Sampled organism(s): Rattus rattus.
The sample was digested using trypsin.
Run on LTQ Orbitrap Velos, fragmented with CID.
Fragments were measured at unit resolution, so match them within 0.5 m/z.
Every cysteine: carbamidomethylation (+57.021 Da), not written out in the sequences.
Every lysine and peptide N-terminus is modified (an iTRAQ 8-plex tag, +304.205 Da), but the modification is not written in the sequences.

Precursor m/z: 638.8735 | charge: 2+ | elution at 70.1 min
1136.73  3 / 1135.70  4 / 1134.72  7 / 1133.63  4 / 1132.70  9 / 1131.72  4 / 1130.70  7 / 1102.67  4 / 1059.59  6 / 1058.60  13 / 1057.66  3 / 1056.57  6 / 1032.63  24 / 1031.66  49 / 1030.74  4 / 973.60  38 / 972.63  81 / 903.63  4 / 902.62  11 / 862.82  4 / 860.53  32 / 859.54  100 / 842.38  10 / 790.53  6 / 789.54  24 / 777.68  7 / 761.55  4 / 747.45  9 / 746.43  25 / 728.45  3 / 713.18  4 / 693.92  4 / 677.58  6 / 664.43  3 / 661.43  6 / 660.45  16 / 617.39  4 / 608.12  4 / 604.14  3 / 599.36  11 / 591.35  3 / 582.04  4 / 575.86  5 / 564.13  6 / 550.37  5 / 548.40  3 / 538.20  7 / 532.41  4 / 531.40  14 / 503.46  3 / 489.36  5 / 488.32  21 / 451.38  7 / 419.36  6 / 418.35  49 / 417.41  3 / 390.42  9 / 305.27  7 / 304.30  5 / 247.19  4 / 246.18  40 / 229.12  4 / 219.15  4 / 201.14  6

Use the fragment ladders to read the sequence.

Precursor m/z = 638.8735, charge = 2+, neutral mass = 1275.732 Da.

The y series is read from the C-terminus and starts from water plus a proton (19.018):
y2 246.18: +227.16 = possibly A + R, or L/I + N, or Q + V
y4 488.32: +242.14 = possibly E + L/I, or N + Q
y5 617.39: +129.07 = E
y6 746.43: +129.04 = E
y7 859.54: +113.11 = L/I
From the final y ion to the full peptide (MH+): 417.20 = L/I with the terminal +304.21

b series, reading in from the N-terminus, initial value a proton (1.007):
b1 418.35: +417.34 = L/I with the terminal +304.21
b2 531.40: +113.05 = L/I
b3 660.45: +129.05 = E
b4 789.54: +129.09 = E
b5 902.62: +113.08 = L/I
b6 1031.66: +129.04 = E
b7 1102.67: +71.01 = A
MH+ less water exceeds the last b ion by 156.06, corresponding to R

Peptide match ILEEIEAR; calc. mass 1275.734 Da. These steps cannot tell L from I.

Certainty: confident
Marked peaks:
229.12 y2-NH3
246.18 y2
390.42 a1
418.35 b1
419.36 b1 13C
488.32 y4
489.36 y4 13C
503.46 a2
531.40 b2
532.41 b2 13C
599.36 y5-H2O
617.39 y5
660.45 b3
661.43 b3 13C
728.45 y6-H2O
746.43 y6
747.45 y6 13C
761.55 a4
789.54 b4
790.53 b4 13C
842.38 y7-NH3
859.54 y7
860.53 y7 13C
902.62 b5
903.63 b5 13C
1031.66 b6
1032.63 b6 13C
1102.67 b7